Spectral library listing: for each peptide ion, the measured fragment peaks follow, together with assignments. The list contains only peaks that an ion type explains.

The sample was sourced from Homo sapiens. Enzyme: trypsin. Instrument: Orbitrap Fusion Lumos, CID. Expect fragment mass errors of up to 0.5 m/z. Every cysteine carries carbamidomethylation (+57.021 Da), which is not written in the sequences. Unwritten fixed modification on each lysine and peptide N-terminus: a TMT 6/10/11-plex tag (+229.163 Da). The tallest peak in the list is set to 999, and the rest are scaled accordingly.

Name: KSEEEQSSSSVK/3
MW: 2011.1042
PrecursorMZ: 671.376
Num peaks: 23
376.24 301 y(1)
377.26 80 y(1) 13C
402.43 189 b(3)(2+)
466.98 337 b(4)(2+)
475.35 189 y(2)
531.27 314 b(5)(2+)
562.40 271 y(3)
563.38 115 y(3) 13C
587.48 51 b(1)
595.66 999 b(6)(2+)
629.80 79 b(7)-H2O(2+)
639.19 605 b(7)(2+)
649.41 316 y(4)
650.43 167 y(4) 13C
682.34 54 b(8)(2+)
736.45 291 y(5)
819.35 128 b(11)(2+)
823.48 325 y(6)
933.52 63 y(7)-H2O
951.50 76 y(7)
1061.57 47 b(5)
1062.57 75 y(8)-H2O
1080.53 48 y(8)
Confidence: near certain, 99%

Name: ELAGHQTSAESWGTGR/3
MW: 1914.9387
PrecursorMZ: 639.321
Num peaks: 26
369.15 155 b(5)(2+)
390.25 155 y(4)
391.25 38 y(4) 13C
433.51 795 b(6)(2+)
484.07 417 b(7)(2+)
527.51 150 b(8)(2+)
543.32 72 b(3)
562.77 45 b(9)(2+)
576.26 136 y(5)
577.32 58 y(5) 13C
590.50 51 y(11)(2+)
600.40 267 b(4)
601.38 135 b(4) 13C
618.27 45 b(10)-H2O(2+)
627.78 999 b(10)(2+)
663.29 246 y(6)
671.31 116 b(11)(2+)
709.40 63 a(5)
737.39 329 b(5)
792.39 208 y(7) or b(13)(2+)
863.36 153 y(8)
950.39 221 y(9)
1051.45 257 y(10)
1162.47 40 y(11)-NH3
1163.41 34 y(11)-NH3 13C
1179.48 37 y(11)
Confidence: near certain, 99%